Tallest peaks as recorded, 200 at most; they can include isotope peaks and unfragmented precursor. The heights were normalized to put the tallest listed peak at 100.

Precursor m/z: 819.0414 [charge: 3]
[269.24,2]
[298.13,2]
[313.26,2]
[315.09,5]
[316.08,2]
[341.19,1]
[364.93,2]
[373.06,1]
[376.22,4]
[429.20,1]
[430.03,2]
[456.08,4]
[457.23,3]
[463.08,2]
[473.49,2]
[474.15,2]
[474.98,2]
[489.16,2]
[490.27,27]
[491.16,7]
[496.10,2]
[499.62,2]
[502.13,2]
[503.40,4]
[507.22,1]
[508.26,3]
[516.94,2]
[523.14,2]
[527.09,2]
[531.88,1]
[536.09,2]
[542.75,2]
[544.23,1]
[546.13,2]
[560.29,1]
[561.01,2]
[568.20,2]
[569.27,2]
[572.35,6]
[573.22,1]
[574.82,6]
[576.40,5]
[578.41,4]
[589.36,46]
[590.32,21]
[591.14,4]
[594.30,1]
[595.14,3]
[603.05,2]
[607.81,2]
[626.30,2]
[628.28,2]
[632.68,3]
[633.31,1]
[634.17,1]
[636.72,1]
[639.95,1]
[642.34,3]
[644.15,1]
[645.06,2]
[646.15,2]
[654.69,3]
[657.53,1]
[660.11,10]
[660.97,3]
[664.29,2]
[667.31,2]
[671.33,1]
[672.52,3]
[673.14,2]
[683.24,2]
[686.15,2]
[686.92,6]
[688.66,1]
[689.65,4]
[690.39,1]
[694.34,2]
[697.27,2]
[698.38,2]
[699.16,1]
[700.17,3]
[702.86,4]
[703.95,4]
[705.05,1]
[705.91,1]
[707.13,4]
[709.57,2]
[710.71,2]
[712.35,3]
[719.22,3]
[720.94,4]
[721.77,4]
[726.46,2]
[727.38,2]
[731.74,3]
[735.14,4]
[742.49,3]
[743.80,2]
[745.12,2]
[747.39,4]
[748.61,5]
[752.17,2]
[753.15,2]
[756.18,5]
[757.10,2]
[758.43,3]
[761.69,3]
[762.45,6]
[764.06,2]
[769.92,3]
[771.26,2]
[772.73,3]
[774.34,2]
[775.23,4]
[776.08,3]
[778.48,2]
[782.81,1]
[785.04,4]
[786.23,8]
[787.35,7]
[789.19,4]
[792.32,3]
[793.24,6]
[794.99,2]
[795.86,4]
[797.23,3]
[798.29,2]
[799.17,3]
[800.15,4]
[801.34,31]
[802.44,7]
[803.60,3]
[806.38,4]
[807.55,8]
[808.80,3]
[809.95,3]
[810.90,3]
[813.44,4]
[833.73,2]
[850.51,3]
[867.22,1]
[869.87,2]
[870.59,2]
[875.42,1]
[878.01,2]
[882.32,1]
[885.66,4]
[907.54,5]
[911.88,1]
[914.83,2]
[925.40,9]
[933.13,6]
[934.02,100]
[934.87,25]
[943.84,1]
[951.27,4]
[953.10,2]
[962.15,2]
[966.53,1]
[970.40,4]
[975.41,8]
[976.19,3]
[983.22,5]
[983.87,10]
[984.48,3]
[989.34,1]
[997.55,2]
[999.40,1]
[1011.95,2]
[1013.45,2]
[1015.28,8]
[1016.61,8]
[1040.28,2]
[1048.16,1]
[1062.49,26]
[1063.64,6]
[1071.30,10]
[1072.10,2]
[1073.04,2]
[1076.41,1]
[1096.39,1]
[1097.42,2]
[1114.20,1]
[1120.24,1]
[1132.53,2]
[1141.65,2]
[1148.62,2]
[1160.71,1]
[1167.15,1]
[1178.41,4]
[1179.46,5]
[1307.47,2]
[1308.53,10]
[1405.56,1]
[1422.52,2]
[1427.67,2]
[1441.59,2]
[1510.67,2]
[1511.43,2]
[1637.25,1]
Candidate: WQPDTEEEYEDSSGNVVNK[+229.1629]
Estimated probability: 99%
Calculated monoisotopic mass: 2454.1026 Da
Mass error: -0.1 ppm
Explained intensity: 30%
Protein match: Splicing factor 3A subunit 3 (SF3A3, Q12874)
Residues the ladder does not order: W1-Q2, P3-E8, D11-V16
Fragment matches:
315.09	b2
376.22	y1
490.27	y2
491.16	y2 13C
574.82	y9^2
589.36	y3
590.32	y3 13C
720.94	y11^2
934.02	b16^2
983.87	b17^2
1015.28	b8
1071.30	y17^2
1178.41	b9
1307.47	b10

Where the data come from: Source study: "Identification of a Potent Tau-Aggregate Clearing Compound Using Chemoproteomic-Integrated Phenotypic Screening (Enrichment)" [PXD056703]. Sample from Homo sapiens. Sample conditions: strain: SH-SY5Y; material: cell lysate; extract: streptavidin enrichment of probe-labelled proteins. Digestion of the proteins employed trypsin. Tandem mass spectra were obtained on Orbitrap Fusion Lumos by means of CID fragmentation. MS2 resolution: low (0.5 m/z tolerance).